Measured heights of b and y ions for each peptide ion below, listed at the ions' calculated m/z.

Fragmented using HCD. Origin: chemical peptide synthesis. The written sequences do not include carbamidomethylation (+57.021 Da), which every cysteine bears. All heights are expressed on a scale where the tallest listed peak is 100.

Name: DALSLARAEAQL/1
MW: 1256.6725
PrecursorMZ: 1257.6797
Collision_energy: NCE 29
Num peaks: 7
387.187 3 b4
571.309 6 b6
727.410 10 b7
927.489 18 b9
998.527 7 b10
1126.585 16 b11
1142.653 100 y11

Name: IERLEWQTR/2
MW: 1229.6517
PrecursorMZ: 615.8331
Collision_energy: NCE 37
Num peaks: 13
175.119 100 y1
243.134 30 b2
276.167 14 y2
399.235 28 b3
404.225 14 y3
494.770 51 y7^2
559.291 12 y8^2
590.305 48 y4
641.362 46 b5
719.347 36 y5
827.441 17 b6
832.431 64 y6
955.500 25 b7

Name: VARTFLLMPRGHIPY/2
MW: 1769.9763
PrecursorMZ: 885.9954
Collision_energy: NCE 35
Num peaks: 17
171.113 10 b2
182.081 11 y1
279.134 100 y2
327.214 21 b3
392.218 7 y3
428.262 8 b4
690.390 21 b12^2
746.932 24 b13^2
795.458 13 b14^2
801.498 17 b7
839.452 13 y7
932.539 41 b8
970.493 14 y8
1083.577 12 y9
1196.661 12 y10
1343.729 10 y11
1444.777 19 y12

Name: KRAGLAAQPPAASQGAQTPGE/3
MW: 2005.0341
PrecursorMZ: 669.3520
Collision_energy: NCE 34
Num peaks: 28
148.060 6 y1
205.082 9 y2
285.203 3 b2
302.135 100 y3
334.714 2 b7^2
356.240 1 b3
398.743 5 b8^2
403.182 9 y4
447.269 3 b9^2
495.796 1 b10^2
526.346 2 b5
531.314 2 b11^2
566.833 5 b12^2
597.383 4 b6
610.349 3 b13^2
668.420 8 b7
674.378 4 b14^2
702.889 10 b15^2
738.408 13 b16^2
796.479 38 b8
802.437 11 b17^2
852.961 16 b18^2
893.532 2 b9
1061.621 2 b11
1132.659 3 b12
1210.570 2 y13
1219.691 1 b13
1347.749 1 b14